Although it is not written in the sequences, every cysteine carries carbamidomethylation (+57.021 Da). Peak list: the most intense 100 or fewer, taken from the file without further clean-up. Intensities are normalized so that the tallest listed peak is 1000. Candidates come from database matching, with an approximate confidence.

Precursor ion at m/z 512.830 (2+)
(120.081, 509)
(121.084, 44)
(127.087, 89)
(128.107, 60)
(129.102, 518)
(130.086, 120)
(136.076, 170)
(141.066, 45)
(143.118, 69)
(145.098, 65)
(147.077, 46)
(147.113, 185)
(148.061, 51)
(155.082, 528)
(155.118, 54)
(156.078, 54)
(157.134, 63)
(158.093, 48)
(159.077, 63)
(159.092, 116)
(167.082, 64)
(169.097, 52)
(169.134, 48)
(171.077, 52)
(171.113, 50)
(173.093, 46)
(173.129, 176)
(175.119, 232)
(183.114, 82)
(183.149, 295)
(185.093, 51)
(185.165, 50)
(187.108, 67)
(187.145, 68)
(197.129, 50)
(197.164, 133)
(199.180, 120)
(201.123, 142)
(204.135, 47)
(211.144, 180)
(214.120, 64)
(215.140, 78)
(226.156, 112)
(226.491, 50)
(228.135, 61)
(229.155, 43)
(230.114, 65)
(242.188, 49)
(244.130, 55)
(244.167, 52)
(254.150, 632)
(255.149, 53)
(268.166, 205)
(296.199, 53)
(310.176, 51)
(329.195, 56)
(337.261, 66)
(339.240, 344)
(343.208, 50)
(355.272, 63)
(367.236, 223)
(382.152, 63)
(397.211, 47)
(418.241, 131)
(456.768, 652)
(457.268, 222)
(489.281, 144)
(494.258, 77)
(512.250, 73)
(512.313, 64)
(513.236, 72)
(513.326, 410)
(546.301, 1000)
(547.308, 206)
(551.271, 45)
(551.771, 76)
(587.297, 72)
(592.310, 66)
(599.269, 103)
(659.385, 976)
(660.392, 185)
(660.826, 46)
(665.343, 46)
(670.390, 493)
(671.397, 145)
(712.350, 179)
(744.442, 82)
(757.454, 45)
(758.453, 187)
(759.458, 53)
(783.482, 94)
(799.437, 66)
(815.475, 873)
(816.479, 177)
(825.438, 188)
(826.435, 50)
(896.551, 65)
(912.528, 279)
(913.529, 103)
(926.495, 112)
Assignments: y(1)+ 175.119 | y(6)+ 670.390 | y(7)+ 783.482 | y(8)+ 896.551 | b(2)+ 242.188 | b(3)+ 355.272 | y(1)-NH3+ 158.093 | b(3)-H2O+ 337.261 | y(6)+ isotope 671.397
Hits: {"KLIPEVIGR": 0.50}

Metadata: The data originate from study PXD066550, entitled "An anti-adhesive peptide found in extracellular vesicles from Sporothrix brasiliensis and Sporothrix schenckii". The sample was obtained from Sporothrix sp. The digest was prepared with trypsin. Instrument used: Orbitrap Exploris 480. Fragmentation used: HCD.